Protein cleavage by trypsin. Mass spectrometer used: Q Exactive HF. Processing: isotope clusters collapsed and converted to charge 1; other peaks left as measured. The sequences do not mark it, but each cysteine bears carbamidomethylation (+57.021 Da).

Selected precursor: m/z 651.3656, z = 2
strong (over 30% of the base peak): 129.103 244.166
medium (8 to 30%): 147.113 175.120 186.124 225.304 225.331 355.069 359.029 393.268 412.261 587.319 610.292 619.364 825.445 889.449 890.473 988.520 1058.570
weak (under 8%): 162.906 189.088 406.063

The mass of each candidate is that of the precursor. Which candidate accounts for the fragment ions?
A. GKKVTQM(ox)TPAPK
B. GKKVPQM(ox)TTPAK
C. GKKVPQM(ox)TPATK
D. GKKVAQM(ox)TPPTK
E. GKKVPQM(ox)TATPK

A. Matching b and y ions: 8 for A, 4 for B, 4 for C, 4 for D and 6 for E.

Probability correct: 99%
Marked peaks: y1-H2O 129.10, y1 147.11, b2 186.12, y2 244.17, y4 412.26, y8-CH4SO 825.45, y8 889.45, b8 890.47, y9 988.52, b10 1058.57